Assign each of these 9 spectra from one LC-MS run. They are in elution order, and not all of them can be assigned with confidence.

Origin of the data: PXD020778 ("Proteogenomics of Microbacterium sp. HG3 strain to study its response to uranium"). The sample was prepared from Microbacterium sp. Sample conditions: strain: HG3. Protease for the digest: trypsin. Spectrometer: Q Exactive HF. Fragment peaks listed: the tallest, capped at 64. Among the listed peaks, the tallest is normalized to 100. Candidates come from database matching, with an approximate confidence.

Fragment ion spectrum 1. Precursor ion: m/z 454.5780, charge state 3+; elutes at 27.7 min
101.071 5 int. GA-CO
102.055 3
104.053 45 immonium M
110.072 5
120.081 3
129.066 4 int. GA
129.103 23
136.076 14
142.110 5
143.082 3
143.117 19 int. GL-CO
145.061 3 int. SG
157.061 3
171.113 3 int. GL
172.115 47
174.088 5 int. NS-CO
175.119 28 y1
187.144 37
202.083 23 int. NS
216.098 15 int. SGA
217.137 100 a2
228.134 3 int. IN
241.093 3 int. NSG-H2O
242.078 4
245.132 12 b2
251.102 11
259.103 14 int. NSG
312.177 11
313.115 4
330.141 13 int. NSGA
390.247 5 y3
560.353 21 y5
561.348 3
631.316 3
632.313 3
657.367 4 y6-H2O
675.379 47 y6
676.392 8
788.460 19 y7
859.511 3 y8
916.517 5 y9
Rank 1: MINSGALN[Deamidated]GLSKR
Estimated confidence: near certain, 99%
Calculated monoisotopic mass: 1360.7133 Da | Share of listed intensity explained: 68% | Bonds covered: 8 of 12 | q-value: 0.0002

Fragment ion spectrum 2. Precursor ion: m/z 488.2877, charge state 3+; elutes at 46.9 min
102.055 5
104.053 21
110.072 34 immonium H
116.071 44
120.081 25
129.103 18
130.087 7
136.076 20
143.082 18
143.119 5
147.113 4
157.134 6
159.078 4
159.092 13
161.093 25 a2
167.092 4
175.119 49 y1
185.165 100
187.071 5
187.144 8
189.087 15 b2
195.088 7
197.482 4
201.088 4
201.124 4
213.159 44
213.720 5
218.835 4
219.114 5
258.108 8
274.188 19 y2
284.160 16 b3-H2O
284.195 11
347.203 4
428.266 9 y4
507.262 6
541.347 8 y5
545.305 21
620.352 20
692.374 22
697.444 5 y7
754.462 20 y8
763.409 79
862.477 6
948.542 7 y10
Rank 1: STIVLGHGGVLGPVR at M+1
Estimated confidence: near certain, 99%
Calculated monoisotopic mass: 1460.8463 Da | Share of listed intensity explained: 27% | Bonds covered: 8 of 14 | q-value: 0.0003

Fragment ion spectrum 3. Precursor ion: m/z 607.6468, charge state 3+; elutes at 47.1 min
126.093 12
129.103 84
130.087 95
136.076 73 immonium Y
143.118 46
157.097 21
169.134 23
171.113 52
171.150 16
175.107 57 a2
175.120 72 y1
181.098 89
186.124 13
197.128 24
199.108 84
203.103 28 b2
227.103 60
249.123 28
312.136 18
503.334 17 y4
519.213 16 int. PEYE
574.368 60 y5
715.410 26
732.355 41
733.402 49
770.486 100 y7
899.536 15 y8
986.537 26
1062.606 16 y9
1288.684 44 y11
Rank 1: TTPTMPEYEPVALSKR at M+1
Estimated confidence: near certain, 99%
Calculated monoisotopic mass: 1818.9186 Da | Share of listed intensity explained: 38% | Bonds covered: 8 of 15 | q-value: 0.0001

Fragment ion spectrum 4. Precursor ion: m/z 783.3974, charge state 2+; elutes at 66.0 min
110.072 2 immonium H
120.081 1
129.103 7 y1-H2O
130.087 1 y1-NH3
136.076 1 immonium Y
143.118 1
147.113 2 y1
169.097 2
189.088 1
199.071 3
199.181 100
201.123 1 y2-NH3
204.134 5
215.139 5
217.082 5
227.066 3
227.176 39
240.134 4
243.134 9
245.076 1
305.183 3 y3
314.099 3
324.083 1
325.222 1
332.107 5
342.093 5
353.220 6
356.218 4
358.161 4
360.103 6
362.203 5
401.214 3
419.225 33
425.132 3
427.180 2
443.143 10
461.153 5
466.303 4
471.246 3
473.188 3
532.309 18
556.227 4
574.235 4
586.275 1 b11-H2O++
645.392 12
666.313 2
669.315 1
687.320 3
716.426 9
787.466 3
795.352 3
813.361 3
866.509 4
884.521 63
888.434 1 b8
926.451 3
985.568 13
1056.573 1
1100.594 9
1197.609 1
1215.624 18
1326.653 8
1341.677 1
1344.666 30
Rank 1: KTYGHVSDGMIASAK at M+1
Estimated confidence: long shot, 20%
Not ruled out: IPDFRDREGFEGK, long shot, 5%
Different peptides fit this precursor.

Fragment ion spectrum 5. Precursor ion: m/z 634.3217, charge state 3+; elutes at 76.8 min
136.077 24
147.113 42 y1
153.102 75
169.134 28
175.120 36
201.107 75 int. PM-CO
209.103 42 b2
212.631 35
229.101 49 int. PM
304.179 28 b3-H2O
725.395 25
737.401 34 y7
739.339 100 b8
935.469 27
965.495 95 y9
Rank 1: HALSSGADPVPMVAAFAMK at M+1
Estimated confidence: very likely, 90%
Calculated monoisotopic mass: 1898.9383 Da | Share of listed intensity explained: 65% | Bonds covered: 5 of 18 | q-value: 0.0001

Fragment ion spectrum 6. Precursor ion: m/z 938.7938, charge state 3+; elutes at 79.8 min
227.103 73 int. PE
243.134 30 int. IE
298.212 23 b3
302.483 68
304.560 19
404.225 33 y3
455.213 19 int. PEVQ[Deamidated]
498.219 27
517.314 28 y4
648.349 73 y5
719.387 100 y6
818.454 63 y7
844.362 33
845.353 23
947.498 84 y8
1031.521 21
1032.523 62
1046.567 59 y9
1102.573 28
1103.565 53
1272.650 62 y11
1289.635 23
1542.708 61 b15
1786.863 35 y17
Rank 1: AIIEEYATHPGDTGSPEVQ[Deamidated]VAMLTQR
Estimated confidence: very likely, 90%
Calculated monoisotopic mass: 2813.3542 Da | Share of listed intensity explained: 68% | Bonds covered: 10 of 25 | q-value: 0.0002

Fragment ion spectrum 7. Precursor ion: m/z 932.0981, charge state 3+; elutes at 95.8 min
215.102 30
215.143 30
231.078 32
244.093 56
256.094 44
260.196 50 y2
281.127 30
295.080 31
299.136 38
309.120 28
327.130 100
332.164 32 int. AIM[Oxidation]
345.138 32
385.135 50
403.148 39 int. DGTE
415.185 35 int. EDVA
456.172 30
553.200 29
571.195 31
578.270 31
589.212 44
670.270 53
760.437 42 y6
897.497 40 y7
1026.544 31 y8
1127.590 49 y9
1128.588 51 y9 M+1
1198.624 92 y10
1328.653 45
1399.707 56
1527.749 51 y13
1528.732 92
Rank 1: SDGTEDVAIM[Oxidation]MVEAEATEHSWNLIK at M+2
Estimated confidence: toss-up, 55%
Not ruled out: SDGTEDVAIMM[Oxidation]VEAEATEHSWNLIK at M+2, long shot, 35%
The fragments leave the site open.

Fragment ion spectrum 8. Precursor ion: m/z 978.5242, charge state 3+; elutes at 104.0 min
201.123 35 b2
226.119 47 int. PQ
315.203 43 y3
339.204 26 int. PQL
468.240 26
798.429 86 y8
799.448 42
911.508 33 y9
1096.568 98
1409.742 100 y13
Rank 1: VTGPSIAAVDAAAAGAVTPQLC[Carbamidomethyl]LPGTLDPAK at M+1
Estimated confidence: toss-up, 60%

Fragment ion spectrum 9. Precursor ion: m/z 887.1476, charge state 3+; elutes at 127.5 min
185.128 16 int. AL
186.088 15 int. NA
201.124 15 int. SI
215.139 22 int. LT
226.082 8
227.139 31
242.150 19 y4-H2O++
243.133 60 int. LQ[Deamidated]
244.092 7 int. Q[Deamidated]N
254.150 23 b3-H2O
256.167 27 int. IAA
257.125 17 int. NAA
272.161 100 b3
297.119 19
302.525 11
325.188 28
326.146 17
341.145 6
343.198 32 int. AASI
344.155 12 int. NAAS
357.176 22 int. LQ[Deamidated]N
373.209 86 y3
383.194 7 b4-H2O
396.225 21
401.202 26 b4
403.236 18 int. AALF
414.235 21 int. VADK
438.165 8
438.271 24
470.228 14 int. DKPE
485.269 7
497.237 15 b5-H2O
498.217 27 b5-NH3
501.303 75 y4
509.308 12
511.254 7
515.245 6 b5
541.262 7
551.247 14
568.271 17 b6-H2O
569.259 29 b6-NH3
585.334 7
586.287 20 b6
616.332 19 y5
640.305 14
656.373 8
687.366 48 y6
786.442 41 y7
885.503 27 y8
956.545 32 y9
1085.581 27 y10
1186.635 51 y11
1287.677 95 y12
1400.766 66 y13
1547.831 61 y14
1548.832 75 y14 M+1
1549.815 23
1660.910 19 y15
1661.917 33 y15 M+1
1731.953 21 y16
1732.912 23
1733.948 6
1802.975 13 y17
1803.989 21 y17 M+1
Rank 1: SALQ[Deamidated]NAASIAALFLTTEAVVADKPEK
Estimated confidence: near certain, 98%
Calculated monoisotopic mass: 2658.4116 Da | Share of listed intensity explained: 82% | Bonds covered: 19 of 25 | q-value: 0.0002